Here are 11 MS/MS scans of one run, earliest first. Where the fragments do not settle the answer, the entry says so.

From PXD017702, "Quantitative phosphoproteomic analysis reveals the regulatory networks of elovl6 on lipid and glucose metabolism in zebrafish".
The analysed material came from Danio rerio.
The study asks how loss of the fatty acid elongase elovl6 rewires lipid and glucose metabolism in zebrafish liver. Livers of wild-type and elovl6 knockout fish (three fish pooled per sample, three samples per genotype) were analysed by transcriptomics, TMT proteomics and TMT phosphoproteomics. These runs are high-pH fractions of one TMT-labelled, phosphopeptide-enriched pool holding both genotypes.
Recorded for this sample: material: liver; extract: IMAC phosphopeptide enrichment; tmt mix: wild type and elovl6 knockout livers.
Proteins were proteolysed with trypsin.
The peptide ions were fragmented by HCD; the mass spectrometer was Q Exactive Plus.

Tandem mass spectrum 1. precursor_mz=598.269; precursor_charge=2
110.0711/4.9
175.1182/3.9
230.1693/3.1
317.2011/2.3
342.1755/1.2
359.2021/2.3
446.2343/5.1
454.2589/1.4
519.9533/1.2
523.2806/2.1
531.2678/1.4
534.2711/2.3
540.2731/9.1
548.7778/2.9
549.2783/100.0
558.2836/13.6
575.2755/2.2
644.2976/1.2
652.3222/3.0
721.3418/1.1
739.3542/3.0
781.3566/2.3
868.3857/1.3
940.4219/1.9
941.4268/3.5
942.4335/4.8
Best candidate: (+229.16)-SHS(+79.97)ESPSR
P(correct): 0.99
Assigned peaks: y1+ at 175.1182 | y3+ at 359.2021 | y4+ at 446.2343 | y5+ at 575.2755 | b1+ at 317.2011 | b2+ at 454.2589 | y3-NH3+ at 342.1755 | y6-H3PO4+ at 644.2976 | y7-H3PO4+ at 781.3566 | b3-H3PO4+ at 523.2806 | b4-H3PO4+ at 652.3222 | b5-H3PO4+ at 739.3542 | precursor-H3PO4++ at 549.2783 | Imm-H at 110.0711 | cleaved tag at 230.1693

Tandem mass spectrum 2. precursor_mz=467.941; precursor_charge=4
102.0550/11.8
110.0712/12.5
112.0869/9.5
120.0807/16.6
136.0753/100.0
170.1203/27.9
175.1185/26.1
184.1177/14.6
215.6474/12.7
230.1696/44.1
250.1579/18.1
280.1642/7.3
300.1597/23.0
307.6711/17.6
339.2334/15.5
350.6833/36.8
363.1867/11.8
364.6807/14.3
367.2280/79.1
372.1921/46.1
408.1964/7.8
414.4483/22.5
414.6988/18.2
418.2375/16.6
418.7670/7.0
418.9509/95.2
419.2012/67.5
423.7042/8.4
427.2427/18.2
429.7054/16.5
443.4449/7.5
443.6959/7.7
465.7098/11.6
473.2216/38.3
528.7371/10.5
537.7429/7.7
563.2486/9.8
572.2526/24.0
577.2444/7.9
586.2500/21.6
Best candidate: (+229.16)-HYS(+79.97)ESDEDS(+79.97)VRR
P(correct): 0.95
Assigned peaks: y1+ at 175.1185 | y3++ at 215.6474 | b1+ at 367.2280 | b1++ at 184.1177 | y4-H3PO4++ at 250.1579 | y5-H3PO4++ at 307.6711 | y6-H3PO4++ at 372.1921 | y7-H3PO4++ at 429.7054 | y8-H3PO4++ at 473.2216 | y9-H3PO4++ at 537.7429 | b3-H3PO4++ at 300.1597 | b4-H3PO4++ at 364.6807 | b5-H3PO4++ at 408.1964 | b6-H3PO4++ at 465.7098 | a1+ at 339.2334 | precursor-H3PO4++++ at 443.4449 | Imm-E at 102.0550 | Imm-H at 110.0712 | Imm-R-NH3 at 112.0869 | Imm-Y at 136.0753 | cleaved tag at 230.1696 | precursor-H3PO4++++ M+1 at 443.6959

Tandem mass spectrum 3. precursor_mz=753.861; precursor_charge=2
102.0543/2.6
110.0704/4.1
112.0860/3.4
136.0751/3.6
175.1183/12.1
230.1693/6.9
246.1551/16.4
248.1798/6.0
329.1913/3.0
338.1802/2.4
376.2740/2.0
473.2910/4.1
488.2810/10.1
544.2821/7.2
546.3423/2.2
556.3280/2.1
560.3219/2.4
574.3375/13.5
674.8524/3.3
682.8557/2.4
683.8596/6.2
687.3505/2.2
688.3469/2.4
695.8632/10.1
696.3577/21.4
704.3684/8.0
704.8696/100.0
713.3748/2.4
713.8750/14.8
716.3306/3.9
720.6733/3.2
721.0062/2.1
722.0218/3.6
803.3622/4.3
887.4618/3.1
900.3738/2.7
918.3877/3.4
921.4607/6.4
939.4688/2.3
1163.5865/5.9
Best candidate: (+229.16)-S(+79.97)RYSTDLEAR
P(correct): 0.85
Also possible: (+229.16)-SRYS(+79.97)TDLEAR (confidence 0.10)
Positional isomers that this scan does not fully resolve.
Assigned peaks for the first candidate: y1+ at 175.1183 | y2+ at 246.1551 | y4+ at 488.2810 | b3+ at 716.3306 | b4+ at 803.3622 | b6-H3PO4+ at 921.4607 | b8-H3PO4+ at 1163.5865 | precursor-H3PO4++ at 704.8696 | Imm-E at 102.0543 | Imm-R-NH3 at 112.0860 | Imm-Y at 136.0751 | cleaved tag at 230.1693

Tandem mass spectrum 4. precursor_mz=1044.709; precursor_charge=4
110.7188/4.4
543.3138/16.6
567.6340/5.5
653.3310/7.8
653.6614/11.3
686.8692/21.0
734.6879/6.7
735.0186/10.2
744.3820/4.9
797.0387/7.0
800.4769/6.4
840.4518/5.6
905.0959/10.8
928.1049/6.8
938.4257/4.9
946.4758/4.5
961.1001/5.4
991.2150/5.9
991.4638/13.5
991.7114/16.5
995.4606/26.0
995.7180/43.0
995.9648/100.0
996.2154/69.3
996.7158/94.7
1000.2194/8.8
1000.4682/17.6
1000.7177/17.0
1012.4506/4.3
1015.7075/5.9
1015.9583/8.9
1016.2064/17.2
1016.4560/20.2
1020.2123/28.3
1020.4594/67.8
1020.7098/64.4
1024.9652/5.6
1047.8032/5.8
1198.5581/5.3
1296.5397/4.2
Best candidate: (+229.16)-AQRAS(+79.97)DNEDS(+79.97)PVEADEDEEGRNASEERPQAAGK(+229.16)
P(correct): 0.75
Also possible: (+229.16)-AQRAS(+79.97)DNEDSPVEADEDEEGRNAS(+79.97)EERPQAAGK(+229.16) (confidence 0.10)
Positional isomers that this scan does not fully resolve.
Assigned peaks for the first candidate: y6+ at 800.4769 | y8++ at 543.3138 | y11++ at 686.8692 | y16+++ at 653.3310 | y18+++ at 734.6879 | y23+++ at 905.0959 | b6+ at 938.4257 | b9+ at 1296.5397 | b6-H3PO4+ at 840.4518 | b9-H3PO4+ at 1198.5581 | precursor-H3PO4++++ at 1020.2123 | y16+++ M+1 at 653.6614 | y18+++ M+1 at 735.0186 | precursor-H3PO4++++ M+1 at 1020.4594 | precursor-H3PO4++++ M+2 at 1020.7098

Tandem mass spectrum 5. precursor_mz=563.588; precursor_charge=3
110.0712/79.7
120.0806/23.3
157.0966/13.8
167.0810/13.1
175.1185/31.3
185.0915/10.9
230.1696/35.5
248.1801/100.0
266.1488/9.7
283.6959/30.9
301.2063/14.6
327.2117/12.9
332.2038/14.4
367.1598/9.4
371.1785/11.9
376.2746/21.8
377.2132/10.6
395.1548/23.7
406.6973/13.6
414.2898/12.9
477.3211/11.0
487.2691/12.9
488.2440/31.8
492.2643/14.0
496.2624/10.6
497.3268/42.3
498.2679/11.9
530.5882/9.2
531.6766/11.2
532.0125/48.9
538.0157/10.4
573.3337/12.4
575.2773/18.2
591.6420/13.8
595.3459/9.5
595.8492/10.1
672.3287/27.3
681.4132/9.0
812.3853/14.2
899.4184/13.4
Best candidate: (+229.16)-ALT(+79.97)PSAS(+79.97)PSPSER
P(correct): 0.98
Assigned peaks: y1+ at 175.1185 | y4+ at 488.2440 | y5+ at 575.2773 | y6+ at 672.3287 | b1+ at 301.2063 | b2+ at 414.2898 | y7-H3PO4++ at 371.1785 | y8-H3PO4+ at 812.3853 | y8-H3PO4++ at 406.6973 | y9-H3PO4+ at 899.4184 | b3-H3PO4+ at 497.3268 | b5-H3PO4+ at 681.4132 | cleaved tag at 230.1696

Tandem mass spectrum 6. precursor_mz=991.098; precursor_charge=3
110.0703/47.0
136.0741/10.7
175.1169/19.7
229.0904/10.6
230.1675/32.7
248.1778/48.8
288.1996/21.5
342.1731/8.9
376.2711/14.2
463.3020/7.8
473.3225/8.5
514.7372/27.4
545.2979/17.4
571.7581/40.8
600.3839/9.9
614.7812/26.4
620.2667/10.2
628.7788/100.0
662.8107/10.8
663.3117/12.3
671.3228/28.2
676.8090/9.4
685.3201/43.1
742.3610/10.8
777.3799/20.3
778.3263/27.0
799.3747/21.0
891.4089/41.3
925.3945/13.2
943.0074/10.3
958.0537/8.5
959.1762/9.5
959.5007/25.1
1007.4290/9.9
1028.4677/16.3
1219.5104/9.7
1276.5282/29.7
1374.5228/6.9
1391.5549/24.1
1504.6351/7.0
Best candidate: (+42.01)-SAYREEIHNNLIDGPDDDYS(+79.97)GAELR
P(correct): 0.99
Assigned peaks: y1+ at 175.1169 | y2+ at 288.1996 | y5+ at 545.2979 | b6+ at 778.3263 | b7+ at 891.4089 | b8+ at 1028.4677 | b8++ at 514.7372 | b9++ at 571.7581 | b10++ at 628.7788 | b11++ at 685.3201 | b13++ at 799.3747 | y7-H3PO4+ at 777.3799 | y9-H3PO4+ at 1007.4290 | y11-H3PO4+ at 1219.5104 | y12-H3PO4+ at 1276.5282 | y13-H3PO4+ at 1391.5549 | y14-H3PO4+ at 1504.6351 | b10-NH3++ at 620.2667 | b11-NH3++ at 676.8090 | int(NN) at 229.0904 | int(NNL) at 342.1731 | Imm-H at 110.0703 | Imm-Y at 136.0741

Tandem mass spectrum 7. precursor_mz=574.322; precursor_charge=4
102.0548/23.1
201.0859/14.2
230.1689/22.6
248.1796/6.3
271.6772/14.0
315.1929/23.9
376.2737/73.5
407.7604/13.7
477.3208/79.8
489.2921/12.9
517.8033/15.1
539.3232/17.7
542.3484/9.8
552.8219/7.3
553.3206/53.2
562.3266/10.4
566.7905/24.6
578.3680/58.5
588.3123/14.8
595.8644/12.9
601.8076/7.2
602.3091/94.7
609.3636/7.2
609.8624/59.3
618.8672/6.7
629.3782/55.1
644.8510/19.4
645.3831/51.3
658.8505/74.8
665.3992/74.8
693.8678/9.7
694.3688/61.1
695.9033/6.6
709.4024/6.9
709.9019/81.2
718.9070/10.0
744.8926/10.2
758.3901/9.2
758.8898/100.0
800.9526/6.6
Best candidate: (+229.16)-K(+229.16)TGS(+79.97)YGALAEISTTK(+229.16)
P(correct): 0.80
Also possible: (+229.16)-K(+229.16)T(+79.97)GSYGALAEISTTK(+229.16) (confidence 0.15)
Positional isomers that this scan does not fully resolve.
Assigned peaks for the first candidate: y1+ at 376.2737 | y2+ at 477.3208 | y3+ at 578.3680 | y4+ at 665.3992 | b6++ at 566.7905 | b7++ at 602.3091 | b8++ at 658.8505 | b9++ at 694.3688 | b10++ at 758.8898 | b4-H3PO4++ at 407.7604 | b5-H3PO4++ at 489.2921 | b6-H3PO4++ at 517.8033 | b7-H3PO4++ at 553.3206 | b8-H3PO4++ at 609.8624 | b9-H3PO4++ at 645.3831 | b10-H3PO4++ at 709.9019 | int(AE) at 201.0859 | Imm-E at 102.0548 | cleaved tag at 230.1689

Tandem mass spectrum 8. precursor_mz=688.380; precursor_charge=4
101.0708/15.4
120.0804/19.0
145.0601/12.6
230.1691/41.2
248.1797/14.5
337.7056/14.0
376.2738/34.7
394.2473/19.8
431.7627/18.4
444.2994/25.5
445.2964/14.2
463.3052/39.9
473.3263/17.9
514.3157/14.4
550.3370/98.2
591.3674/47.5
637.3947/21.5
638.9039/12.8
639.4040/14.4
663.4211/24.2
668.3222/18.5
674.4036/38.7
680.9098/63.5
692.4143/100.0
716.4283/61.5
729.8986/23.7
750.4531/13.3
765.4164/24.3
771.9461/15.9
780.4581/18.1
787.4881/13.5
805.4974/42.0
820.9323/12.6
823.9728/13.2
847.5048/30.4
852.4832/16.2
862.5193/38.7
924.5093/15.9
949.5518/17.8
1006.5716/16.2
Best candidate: (+229.16)-TLFTLGSGSQASK(+229.16)S(+79.97)PSLSSK(+229.16)
P(correct): 0.95
Assigned peaks: y1+ at 376.2738 | y2+ at 463.3052 | y3+ at 550.3370 | y4+ at 663.4211 | y5+ at 750.4531 | y6+ at 847.5048 | y9++ at 729.8986 | y10++ at 765.4164 | b2+ at 444.2994 | b3+ at 591.3674 | b4+ at 692.4143 | b5+ at 805.4974 | b6+ at 862.5193 | b7+ at 949.5518 | b8+ at 1006.5716 | y2-H2O+ at 445.2964 | y8-H3PO4++ at 637.3947 | y9-H3PO4++ at 680.9098 | y10-H3PO4++ at 716.4283 | y11-H3PO4++ at 780.4581 | y11-NH3++ at 820.9323 | y12-H3PO4++ at 823.9728 | y13-H3PO4++ at 852.4832 | y15-H3PO4++ at 924.5093 | b4-H2O+ at 674.4036 | b5-H2O+ at 787.4881 | int(GS) at 145.0601 | Imm-Q at 101.0708 | Imm-F at 120.0804 | cleaved tag at 230.1691

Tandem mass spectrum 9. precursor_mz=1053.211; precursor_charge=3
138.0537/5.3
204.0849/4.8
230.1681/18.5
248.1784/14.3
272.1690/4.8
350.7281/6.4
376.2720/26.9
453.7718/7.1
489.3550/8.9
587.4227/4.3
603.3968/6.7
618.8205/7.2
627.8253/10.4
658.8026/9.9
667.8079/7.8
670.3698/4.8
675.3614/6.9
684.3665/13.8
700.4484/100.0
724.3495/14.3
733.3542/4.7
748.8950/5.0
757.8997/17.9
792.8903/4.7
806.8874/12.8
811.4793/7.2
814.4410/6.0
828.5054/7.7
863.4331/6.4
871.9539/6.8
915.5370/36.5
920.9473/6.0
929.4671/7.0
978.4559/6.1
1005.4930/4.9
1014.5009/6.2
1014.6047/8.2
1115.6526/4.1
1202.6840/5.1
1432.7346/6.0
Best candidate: (+229.16)-K(+229.16)YSS(+79.97)C(+57.02)STIFIDDSTVSQPNLK(+229.16)
P(correct): 0.35
Also possible: (+229.16)-K(+229.16)YSS(+79.97)C(+57.02)STIFLDDSTVSQPNLK(+229.16) (confidence 0.35); (+229.16)-K(+229.16)YS(+79.97)SC(+57.02)STIFIDDSTVSQPNLK(+229.16) (confidence 0.30)
Assigned peaks for the first candidate: y1+ at 376.2720 | y2+ at 489.3550 | y3+ at 603.3968 | y4+ at 700.4484 | y4++ at 350.7281 | y5+ at 828.5054 | y6+ at 915.5370 | y7+ at 1014.6047 | y8+ at 1115.6526 | y9+ at 1202.6840 | y11+ at 1432.7346 | b1+ at 587.4227 | b8++ at 733.3542 | b9++ at 806.8874 | b10++ at 863.4331 | b11++ at 920.9473 | b12++ at 978.4559 | y5-NH3+ at 811.4793 | b4-H3PO4++ at 453.7718 | b7-H3PO4++ at 627.8253 | b7-H2O++ at 667.8079 | b8-H3PO4++ at 684.3665 | b8-H2O++ at 724.3495 | b9-H3PO4++ at 757.8997 | b10-H3PO4++ at 814.4410 | b11-H3PO4++ at 871.9539 | b12-H3PO4++ at 929.4671 | cleaved tag at 230.1681

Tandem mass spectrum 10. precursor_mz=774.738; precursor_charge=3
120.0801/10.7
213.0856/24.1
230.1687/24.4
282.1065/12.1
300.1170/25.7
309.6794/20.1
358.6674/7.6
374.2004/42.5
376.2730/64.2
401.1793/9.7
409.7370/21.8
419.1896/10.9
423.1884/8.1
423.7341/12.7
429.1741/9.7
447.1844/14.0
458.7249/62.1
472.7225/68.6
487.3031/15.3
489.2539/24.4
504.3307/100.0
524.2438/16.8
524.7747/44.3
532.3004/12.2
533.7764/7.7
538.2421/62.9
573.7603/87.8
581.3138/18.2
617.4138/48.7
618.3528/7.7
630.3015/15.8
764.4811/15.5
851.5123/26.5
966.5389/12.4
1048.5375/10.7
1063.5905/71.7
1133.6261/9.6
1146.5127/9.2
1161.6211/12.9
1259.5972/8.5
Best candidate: (+229.16)-RYS(+79.97)EVMALPDSFIQK(+229.16)
P(correct): 0.99
Assigned peaks: y1+ at 376.2730 | y2+ at 504.3307 | y3+ at 617.4138 | y4+ at 764.4811 | y5+ at 851.5123 | y6+ at 966.5389 | y7+ at 1063.5905 | y7++ at 532.3004 | b3++ at 358.6674 | b4++ at 423.1884 | b5++ at 472.7225 | b6++ at 538.2421 | b7+ at 1146.5127 | b7++ at 573.7603 | b8+ at 1259.5972 | b8++ at 630.3015 | y2-NH3+ at 487.3031 | b3-H3PO4+ at 618.3528 | b3-H3PO4++ at 309.6794 | b4-H3PO4++ at 374.2004 | b5-H3PO4++ at 423.7341 | b6-H3PO4++ at 489.2539 | b7-H3PO4+ at 1048.5375 | b7-H3PO4++ at 524.7747 | b8-H3PO4+ at 1161.6211 | b8-H3PO4++ at 581.3138 | int(PD) at 213.0856 | int(PDS-H2O) at 282.1065 | int(PDS) at 300.1170 | int(PDSF) at 447.1844 | Imm-F at 120.0801 | cleaved tag at 230.1687

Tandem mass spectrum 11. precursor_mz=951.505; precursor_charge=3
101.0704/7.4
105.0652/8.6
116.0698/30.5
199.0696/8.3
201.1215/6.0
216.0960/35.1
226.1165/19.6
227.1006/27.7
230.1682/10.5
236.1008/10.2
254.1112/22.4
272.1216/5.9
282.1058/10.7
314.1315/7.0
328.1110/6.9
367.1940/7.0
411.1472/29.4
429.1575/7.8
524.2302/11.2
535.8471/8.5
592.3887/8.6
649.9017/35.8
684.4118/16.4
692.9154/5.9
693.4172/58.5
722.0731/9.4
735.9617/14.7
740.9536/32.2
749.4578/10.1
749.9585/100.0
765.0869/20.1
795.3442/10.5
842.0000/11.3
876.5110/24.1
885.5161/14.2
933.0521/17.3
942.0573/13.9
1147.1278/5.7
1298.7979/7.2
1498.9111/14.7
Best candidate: (+229.16)-LK(+229.16)EIGALDSLPSSLTS(+79.97)EEISQP
P(correct): 0.35
Also possible: (+229.16)-LK(+229.16)EIGALDSLPSS(+79.97)LTSEEISQP (confidence 0.25); (+229.16)-LK(+229.16)EIGALDSLPSSLT(+79.97)SEEISQP (confidence 0.15); (+229.16)-LK(+229.16)EIGALDSLPSSLTSEEIS(+79.97)QP (confidence 0.05)
Positional isomers that this scan does not fully resolve.
Assigned peaks for the first candidate: y1+ at 116.0698 | b6++ at 535.8471 | b7++ at 592.3887 | b8+ at 1298.7979 | b8++ at 649.9017 | b9++ at 693.4172 | b10+ at 1498.9111 | b10++ at 749.9585 | b12++ at 842.0000 | b13++ at 885.5161 | b14++ at 942.0573 | y2-H2O+ at 226.1165 | y2-NH3+ at 227.1006 | y3-NH3+ at 314.1315 | b9-H2O++ at 684.4118 | b10-H2O++ at 740.9536 | b13-H2O++ at 876.5110 | b14-H2O++ at 933.0521 | int(SL) at 201.1215 | int(SQ) at 216.0960 | int(PSS-H2O) at 254.1112 | int(PSS) at 272.1216 | Imm-Q at 101.0704 | cleaved tag at 230.1682